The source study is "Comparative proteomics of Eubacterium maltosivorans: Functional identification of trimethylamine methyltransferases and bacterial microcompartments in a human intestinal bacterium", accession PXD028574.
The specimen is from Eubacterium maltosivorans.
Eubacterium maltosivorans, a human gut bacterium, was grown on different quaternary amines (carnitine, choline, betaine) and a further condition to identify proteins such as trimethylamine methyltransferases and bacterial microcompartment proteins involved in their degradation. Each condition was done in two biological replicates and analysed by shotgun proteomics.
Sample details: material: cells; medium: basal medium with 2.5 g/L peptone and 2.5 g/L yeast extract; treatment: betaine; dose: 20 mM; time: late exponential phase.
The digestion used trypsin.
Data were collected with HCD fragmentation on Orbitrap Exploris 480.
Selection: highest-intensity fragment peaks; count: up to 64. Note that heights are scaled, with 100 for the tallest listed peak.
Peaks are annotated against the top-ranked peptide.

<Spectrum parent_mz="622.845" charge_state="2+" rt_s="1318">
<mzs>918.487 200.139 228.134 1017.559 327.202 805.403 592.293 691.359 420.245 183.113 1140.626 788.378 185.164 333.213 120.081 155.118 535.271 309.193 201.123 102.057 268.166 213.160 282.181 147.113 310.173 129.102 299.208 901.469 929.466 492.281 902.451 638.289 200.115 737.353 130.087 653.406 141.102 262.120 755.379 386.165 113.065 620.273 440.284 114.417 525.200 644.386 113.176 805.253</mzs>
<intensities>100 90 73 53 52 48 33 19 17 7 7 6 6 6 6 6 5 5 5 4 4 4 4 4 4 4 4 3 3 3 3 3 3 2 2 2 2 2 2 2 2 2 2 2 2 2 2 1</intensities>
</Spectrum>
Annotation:
ion	m/z
y1 +K	147.113
y3 +SV	333.213
y4 +S	420.245
y5 +D	535.271
y6 +G	592.293
y7 +V	691.359
y8 +N	805.403
y9 +L	918.487
y10 +V	1017.559
b2 +NL	228.134
b3 +V	327.202
b4 +L	440.284
y1-H2O	129.102
y1-NH3	130.087
y8-NH3	788.378
y9-NH3	901.469
b3-H2O	309.193
b3-NH3	310.173
a2	200.139
a3	299.208
int(LV-CO)	185.164
int(LV)	213.160
int(NVGD)	386.165
First choice: NLVLNVGDSSVK
ID confidence: very high, 99%
Mods: none | Molecular formula: C53H93N15O19 | Backbone bonds with an ion: 9 of 11 | Protein: Acetyl-CoA synthase subunit gamma (CPZ25_018695, A0A4V1GMH0) | Protein positions: 226-237 | Observed mass: 1243.675 Da | Stretches of unproven order: N1-L2, S10-V11